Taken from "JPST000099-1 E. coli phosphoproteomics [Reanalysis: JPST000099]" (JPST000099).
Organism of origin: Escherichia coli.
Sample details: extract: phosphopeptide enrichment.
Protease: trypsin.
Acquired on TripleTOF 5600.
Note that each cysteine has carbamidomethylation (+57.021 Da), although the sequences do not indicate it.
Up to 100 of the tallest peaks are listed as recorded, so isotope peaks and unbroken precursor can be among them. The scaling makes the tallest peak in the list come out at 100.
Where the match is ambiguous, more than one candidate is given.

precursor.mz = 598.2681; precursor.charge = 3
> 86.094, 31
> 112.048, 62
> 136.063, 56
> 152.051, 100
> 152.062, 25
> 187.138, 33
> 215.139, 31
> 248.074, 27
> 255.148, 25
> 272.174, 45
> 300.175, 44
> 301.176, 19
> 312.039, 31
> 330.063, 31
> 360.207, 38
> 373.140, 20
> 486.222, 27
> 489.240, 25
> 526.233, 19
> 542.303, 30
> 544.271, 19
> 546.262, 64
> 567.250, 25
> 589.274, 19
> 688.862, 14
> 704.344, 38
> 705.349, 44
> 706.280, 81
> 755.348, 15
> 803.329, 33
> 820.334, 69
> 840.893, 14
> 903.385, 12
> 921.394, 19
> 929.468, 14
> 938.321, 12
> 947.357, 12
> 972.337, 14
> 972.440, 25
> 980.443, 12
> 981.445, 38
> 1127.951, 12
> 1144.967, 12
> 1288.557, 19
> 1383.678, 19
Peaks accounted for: 489.240 y4, 546.262 y5 +G, 706.280 y6 +C, 820.334 y7 +N, 921.394 y8 +T, 300.175 b2 +IW, 542.303 b4 +IE, 903.385 y8-H2O, 272.174 a2, 86.094 immonium L/I, 301.176 b2 iso1
Likeliest peptide: IWIEDQSTNCGENAR (prob. 0.99)
Formula: C73H113N23O28S | Theoretical neutral mass: 1791.7846 Da | Mass error: -1.2 ppm | Intensity explained: 32% | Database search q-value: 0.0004 | From protein: Protein YdcF (ydcF, P34209) | Protein positions: 117-131